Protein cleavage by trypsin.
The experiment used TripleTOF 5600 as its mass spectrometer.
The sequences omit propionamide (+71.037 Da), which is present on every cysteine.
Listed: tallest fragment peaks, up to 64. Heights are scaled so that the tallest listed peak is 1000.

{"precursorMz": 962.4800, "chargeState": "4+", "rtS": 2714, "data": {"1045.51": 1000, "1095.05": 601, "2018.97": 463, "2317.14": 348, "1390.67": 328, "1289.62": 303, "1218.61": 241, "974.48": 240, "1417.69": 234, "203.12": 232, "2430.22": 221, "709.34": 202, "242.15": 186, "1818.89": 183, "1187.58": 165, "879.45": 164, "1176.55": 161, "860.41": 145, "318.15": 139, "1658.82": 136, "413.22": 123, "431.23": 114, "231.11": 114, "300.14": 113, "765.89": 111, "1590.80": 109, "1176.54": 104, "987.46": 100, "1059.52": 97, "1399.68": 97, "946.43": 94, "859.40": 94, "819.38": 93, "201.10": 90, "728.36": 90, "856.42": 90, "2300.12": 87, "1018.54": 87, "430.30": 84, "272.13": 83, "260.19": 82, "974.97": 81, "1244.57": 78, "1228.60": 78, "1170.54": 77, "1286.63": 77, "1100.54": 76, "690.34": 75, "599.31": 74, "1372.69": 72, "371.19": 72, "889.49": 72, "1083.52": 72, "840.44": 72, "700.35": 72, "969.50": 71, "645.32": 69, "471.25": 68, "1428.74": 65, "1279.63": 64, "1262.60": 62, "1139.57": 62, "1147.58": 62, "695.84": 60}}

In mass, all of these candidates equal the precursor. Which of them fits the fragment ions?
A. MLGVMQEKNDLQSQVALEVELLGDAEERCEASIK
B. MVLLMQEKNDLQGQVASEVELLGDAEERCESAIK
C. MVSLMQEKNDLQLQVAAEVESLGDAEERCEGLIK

C (MVSLMQEKNDLQLQVAAEVESLGDAEERCEGLIK).

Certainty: near certain
Fragment annotation:
260.19 y2
430.30 y4
889.49 y7
1018.54 y8
1147.58 y9
1218.61 y10
1390.67 y12
695.84 y12^2
1590.80 y14
860.41 y15^2
1818.89 y16
974.48 y17^2
2018.97 y18
1045.51 y19^2
1095.05 y20^2
2317.14 y21
2430.22 y22
1279.63 y23^2
1139.57 y30^3
231.11 b2
318.15 b3
431.23 b4
690.34 b6
819.38 b7
1176.54 b10
1289.62 b11
645.32 b11^2
1417.69 b12
709.34 b12^2
765.89 b13^2
1658.82 b14
879.45 b15^2
2300.12 y21-17
300.14 b3-18
413.22 b4-18
1399.68 b12-18
700.35 b12-18^2
203.12 a2
242.15 internal-LQ
371.19 internal-VAAE